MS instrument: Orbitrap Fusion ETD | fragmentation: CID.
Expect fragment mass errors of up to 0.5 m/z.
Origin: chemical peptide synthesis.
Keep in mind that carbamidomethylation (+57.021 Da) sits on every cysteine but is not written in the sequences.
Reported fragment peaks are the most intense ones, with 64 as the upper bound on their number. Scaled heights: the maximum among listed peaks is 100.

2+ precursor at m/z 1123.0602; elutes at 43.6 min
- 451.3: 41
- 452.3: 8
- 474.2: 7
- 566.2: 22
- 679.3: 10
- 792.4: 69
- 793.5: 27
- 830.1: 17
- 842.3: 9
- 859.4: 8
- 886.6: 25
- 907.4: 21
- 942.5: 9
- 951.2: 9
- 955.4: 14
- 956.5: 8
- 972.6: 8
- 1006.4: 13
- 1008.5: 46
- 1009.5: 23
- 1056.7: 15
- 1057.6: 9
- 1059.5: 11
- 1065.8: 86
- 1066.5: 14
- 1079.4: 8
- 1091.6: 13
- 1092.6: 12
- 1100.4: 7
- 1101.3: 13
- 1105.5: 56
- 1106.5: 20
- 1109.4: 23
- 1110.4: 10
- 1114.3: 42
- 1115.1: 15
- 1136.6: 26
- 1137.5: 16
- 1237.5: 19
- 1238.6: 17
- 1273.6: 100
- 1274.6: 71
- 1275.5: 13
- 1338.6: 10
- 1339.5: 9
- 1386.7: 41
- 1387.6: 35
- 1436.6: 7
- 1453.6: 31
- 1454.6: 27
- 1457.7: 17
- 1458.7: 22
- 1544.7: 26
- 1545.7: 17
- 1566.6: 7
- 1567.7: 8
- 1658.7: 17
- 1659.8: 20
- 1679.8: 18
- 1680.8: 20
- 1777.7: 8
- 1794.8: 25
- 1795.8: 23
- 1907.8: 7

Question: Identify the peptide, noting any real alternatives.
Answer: DTQELNSALHQTDLIDIYR (firm, 99%)

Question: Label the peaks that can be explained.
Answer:
451.3	y3
452.3	y3 isotope
474.2	b4
566.2	y4
679.3	y5
792.4	y6
793.5	y6 isotope
830.1	y14++
842.3	b8-NH3
859.4	b8
886.6	y15++
907.4	y7
951.2	y16++
955.4	b9-NH3
956.5	b9-NH3 isotope
1008.5	y8
1009.5	y8 isotope
1056.7	y18-H2O++
1065.8	y18++
1109.4	b10
1110.4	b10 isotope
1114.3	parent-H2O++
1136.6	y9
1137.5	y9 isotope
1237.5	b11
1238.6	b11 isotope
1273.6	y10
1274.6	y10 isotope
1338.6	b12
1339.5	b12 isotope
1386.7	y11
1387.6	y11 isotope
1436.6	b13-NH3
1453.6	b13
1454.6	b13 isotope
1457.7	y12
1544.7	y13
1545.7	y13 isotope
1566.6	b14
1567.7	b14 isotope
1658.7	y14
1659.8	y14 isotope
1679.8	b15
1680.8	b15 isotope
1777.7	b16-NH3
1794.8	b16
1795.8	b16 isotope
1907.8	b17